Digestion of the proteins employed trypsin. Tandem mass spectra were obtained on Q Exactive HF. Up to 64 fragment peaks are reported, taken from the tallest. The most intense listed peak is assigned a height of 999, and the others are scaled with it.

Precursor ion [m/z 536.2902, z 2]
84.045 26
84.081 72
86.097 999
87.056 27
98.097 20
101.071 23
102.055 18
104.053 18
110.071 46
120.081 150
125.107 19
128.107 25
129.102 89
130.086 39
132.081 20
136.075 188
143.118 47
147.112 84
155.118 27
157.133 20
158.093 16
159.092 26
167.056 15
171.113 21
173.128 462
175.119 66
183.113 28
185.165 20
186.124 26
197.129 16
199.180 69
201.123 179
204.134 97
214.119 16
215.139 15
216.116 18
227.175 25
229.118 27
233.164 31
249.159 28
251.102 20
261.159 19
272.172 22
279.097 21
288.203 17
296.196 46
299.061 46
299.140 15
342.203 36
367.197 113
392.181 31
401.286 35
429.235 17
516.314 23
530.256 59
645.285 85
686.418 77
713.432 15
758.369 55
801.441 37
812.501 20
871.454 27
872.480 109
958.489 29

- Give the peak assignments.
  147.11 (y1+ +K) | 204.13 (y2+ +G) | 367.20 (y3+ +Y) | 530.26 (y4+ +Y) | 645.29 (y5+ +D) | 758.37 (y6+ +I) | 871.45 (y7+ +L) | 958.49 (y8+ +S) | 201.12 (b2+ +LS) | 129.10 (y1-H2O+) | 130.09 (y1-NH3+) | 186.12 (y2-H2O+) | 183.11 (b2-H2O+) | 296.20 (b3-H2O+) | 173.13 (a2+) | 199.18 (internal-LI-CO) | 227.18 (internal-LI) | 229.12 (internal-ID) | 251.10 (internal-DY-CO) | 279.10 (internal-DY) | 342.20 (internal-LID) | 392.18 (internal-IDY) | 429.24 (internal-SLID) | 84.08 (Imm-K-NH3) | 86.10 (Imm-L/I) | 136.08 (Imm-Y)

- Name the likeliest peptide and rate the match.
  LSLIDYYGK (99%)